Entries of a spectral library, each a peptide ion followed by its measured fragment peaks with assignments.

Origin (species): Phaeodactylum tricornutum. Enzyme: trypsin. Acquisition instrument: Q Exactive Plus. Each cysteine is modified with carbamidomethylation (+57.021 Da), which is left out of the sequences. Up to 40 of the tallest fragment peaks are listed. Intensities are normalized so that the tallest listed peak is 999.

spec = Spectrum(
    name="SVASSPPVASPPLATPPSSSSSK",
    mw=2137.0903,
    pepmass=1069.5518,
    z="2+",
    mz=[159.1124,175.1187,187.1069,234.1439,258.1439,294.1796,355.1958,365.2164,414.1964,434.2387,452.2502,480.2819,539.2821,628.3271,642.8244,677.3359,679.3288,686.3399,758.3708,776.3757,778.4067,785.3996,802.4331,844.9426,853.9497,877.4255,913.5074,931.5179,948.4612,984.5492,1005.4926,1158.5985,1237.6476,1255.6510,1342.6854,1413.7206,1609.8512,1688.8965,1706.9192,1707.8927],
    intensity=[81,35,100,36,67,162,35,163,34,74,266,87,36,108,40,99,35,39,104,999,33,104,112,101,660,196,70,129,95,38,119,146,34,689,227,92,76,33,129,91],
    annotation=["a2","","b2","y2","b3","int PPV","int PVAS","int PPVA","b5-H2O","","int PPVAS","int PPLAT","","y13(2+)","","","y7","","y8-H2O","y8","b9-H2O","","","y18-H2O(2+)","y18(2+)","y9","","","y10","","","y12","y13-H2O","y13","y14","y15","y17","y18-H2O","",""]
)
How sure: very strong

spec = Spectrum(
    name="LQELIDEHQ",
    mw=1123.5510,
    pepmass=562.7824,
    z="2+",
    mz=[84.0445,84.0809,86.0966,101.0709,102.0549,110.0711,116.0703,120.0803,129.1017,130.0856,131.1174,136.0750,143.1172,145.0963,147.0758,147.1121,155.0808,159.0911,175.1181,199.1794,200.1383,201.1225,225.1221,227.1736,242.1486,249.0970,258.1046,267.1066,284.1336,371.1903,382.1330,395.1631,413.1750,497.2326,528.2017,641.2836,737.3430,754.3668,865.3981,883.4092],
    intensity=[77,107,999,67,42,184,116,150,157,41,223,137,179,42,53,64,36,42,63,92,51,35,97,40,178,47,31,57,178,54,40,42,62,46,87,71,32,58,39,79],
    annotation=["imm. E-H2O","","imm. L/I","imm. Q","imm. E","imm. H","","","","","","","","","y1","","","","","int LI-CO","","","b2-NH3","int LI","b2","","int QE","y2-NH3","y2","b3","int DEH","y3-H2O","y3","y8-H2O(2+)","y4","y5","y6-NH3","y6","y7-H2O","y7"]
)
How sure: very strong

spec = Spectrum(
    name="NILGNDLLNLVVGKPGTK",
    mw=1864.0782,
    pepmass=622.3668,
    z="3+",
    mz=[129.1021,130.0857,136.0754,141.1019,143.1173,147.1122,155.1174,159.0910,173.1283,175.1187,183.1126,185.1642,186.1232,199.1794,200.1389,201.1230,228.1340,235.1083,272.1715,287.0980,341.2185,400.1807,402.2335,416.2609,468.2434,545.3026,587.3484,612.7876,646.3535,686.4177,723.3665,745.4191,781.3943,785.4889,898.5670,902.4953,925.4084,953.3993,1012.6091,1125.7046],
    intensity=[271,75,347,145,60,97,148,132,64,247,170,73,61,67,999,111,344,76,362,104,82,104,387,73,64,74,189,845,213,231,61,124,66,181,76,108,96,124,208,107],
    annotation=["y1-H2O","y1-NH3","","","","y1","","","","","","","int GK","","a2","","b2","","","int GND","b3","int LGND","y4","","","","y6","","","y7","b7-NH3","","","y8","y9","","","","y10","y11"]
)
How sure: very strong

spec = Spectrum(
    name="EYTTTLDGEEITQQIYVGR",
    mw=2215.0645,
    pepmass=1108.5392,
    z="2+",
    mz=[158.0914,175.1185,185.0908,187.1429,197.1270,203.1011,215.1148,215.1381,232.1393,247.1069,265.1165,268.1280,275.1012,286.1384,293.1125,331.2065,358.1378,376.1459,394.1593,441.1752,459.1823,477.1950,489.2295,494.2699,542.2214,560.2335,578.2416,607.3544,673.3151,735.4125,863.4715,964.5201,1077.6079,1206.6434,1335.6793,1392.7045,1507.7281,1620.8215,1721.8647,1822.9042],
    intensity=[55,235,228,90,54,98,51,105,756,132,296,122,139,164,168,356,110,246,106,123,181,139,51,785,381,340,133,293,148,221,196,731,376,482,164,899,999,403,221,99],
    annotation=["y1-NH3","y1","int TT-H2O","int TL-CO","int TL-H2O","int TT","y2-NH3","int TL","y2","","a2","","b2-H2O","int LDG","b2","y3","","b3-H2O","b3","","","b4-H2O","","y4","","","b5-H2O","y5","","y6","y7","y8","y9","y10","y11","y12","y13","y14","y15","y16"]
)
How sure: very strong